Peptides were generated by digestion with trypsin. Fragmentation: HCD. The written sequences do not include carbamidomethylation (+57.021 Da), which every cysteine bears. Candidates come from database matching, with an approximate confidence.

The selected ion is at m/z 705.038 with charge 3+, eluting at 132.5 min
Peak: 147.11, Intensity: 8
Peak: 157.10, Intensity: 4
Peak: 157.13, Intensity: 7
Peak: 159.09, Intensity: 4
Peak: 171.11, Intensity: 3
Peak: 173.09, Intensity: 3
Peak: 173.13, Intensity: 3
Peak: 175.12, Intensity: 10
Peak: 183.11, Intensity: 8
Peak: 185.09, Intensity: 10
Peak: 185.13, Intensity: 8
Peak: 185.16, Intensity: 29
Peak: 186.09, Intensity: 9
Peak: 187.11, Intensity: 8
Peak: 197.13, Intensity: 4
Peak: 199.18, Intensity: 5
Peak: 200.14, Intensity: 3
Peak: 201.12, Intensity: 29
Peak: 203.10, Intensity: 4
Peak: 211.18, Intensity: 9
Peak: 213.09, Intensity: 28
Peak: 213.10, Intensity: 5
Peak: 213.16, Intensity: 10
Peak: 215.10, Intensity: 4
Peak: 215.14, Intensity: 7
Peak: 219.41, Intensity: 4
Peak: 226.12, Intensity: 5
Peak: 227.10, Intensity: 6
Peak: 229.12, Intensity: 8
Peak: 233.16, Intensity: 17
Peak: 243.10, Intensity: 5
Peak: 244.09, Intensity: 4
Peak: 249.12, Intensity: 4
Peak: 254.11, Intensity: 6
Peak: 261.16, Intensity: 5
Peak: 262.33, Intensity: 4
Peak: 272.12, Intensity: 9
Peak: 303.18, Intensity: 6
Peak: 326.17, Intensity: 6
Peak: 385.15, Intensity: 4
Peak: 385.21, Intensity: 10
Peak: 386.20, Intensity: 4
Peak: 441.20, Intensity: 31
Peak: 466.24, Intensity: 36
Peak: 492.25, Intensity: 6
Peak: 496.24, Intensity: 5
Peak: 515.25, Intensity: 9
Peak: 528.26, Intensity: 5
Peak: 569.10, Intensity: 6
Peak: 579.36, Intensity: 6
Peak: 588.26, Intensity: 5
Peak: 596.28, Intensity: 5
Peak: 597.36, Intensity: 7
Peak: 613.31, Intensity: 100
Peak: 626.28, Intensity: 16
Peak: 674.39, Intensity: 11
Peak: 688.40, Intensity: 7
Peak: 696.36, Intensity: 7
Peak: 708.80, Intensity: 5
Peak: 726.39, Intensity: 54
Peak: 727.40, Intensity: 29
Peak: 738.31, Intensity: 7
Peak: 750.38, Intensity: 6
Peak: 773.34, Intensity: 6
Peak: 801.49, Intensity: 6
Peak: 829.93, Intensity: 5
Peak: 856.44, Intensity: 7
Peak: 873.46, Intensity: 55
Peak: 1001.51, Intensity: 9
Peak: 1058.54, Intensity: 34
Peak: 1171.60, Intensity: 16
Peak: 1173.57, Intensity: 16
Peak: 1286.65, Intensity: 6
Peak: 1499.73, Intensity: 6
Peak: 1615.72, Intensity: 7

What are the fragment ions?
175.12 = y1; 303.18 = y2; 466.24 = y3; 613.31 = y4; 726.39 = y5; 873.46 = y6; 1001.51 = y7; 1058.54 = y8; 1173.57 = y9; 1286.65 = y10; 213.16 = b2; 596.28 = y4-NH3; 856.44 = y6-NH3; 597.36 = b6-H2O; 185.16 = a2; 173.13 = int(VT-CO); 183.11 = int(VT-H2O); 185.09 = int(PD-CO); 186.09 = int(GQ); 201.12 = int(VT); 203.10 = int(TT); 213.09 = int(PD); 229.12 = int(DL); 233.16 = int(FI-CO); 261.16 = int(FI); 326.17 = int(LPD); 441.20 = int(PDLD); 626.28 = int(PDLDGQ)

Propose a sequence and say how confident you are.
IVTTSLPDLDGQFIFYQR - near certain